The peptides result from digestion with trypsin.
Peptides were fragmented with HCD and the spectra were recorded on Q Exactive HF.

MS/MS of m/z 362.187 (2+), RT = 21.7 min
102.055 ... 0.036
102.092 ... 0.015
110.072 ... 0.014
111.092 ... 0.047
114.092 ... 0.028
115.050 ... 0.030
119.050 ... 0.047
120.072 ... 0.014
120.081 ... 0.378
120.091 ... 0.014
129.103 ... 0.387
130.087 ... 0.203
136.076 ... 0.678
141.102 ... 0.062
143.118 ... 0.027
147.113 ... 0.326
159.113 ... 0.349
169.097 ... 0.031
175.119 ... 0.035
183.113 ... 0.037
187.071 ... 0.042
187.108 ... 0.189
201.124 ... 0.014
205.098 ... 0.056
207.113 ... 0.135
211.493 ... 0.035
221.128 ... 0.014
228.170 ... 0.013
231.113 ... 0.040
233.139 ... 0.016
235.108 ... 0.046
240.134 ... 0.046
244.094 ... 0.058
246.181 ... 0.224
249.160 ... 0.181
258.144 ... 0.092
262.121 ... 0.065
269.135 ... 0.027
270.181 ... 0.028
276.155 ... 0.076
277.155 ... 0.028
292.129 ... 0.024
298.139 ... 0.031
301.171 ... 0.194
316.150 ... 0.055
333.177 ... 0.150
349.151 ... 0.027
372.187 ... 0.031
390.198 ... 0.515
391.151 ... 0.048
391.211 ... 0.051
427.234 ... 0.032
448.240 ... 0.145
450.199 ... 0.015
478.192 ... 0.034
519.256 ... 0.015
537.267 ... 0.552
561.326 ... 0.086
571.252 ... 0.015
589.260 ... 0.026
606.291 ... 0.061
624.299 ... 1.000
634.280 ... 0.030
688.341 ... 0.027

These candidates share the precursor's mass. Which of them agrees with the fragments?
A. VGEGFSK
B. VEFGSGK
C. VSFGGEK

C
b and y ions with a match: 2 for A, 2 for B and 8 for C.

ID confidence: 0.99
Fragment annotation: {"Imm-E": 102.055, "int. GG": 115.050, "Imm-F": 120.081, "y(1)-H2O": 129.103, "y(1)-NH3": 130.087, "y(1)": 147.113, "a(2)": 159.113, "b(2)-H2O": 169.097, "int. GE": 187.071, "b(2)": 187.108, "int. FG": 205.098, "int. SF-CO": 207.113, "int. SF": 235.108, "int. GGE": 244.094, "y(2)-H2O": 258.144, "int. FGG": 262.121, "y(5)++": 269.135, "y(2)": 276.155, "int. SFG": 292.129, "y(3)-NH3": 316.150, "y(3)": 333.177, "int. SFGG": 349.151, "y(4)-H2O": 372.187, "y(4)": 390.198, "y(5)-H2O": 519.256, "y(5)": 537.267, "y(6)-H2O": 606.291, "y(6)": 624.299}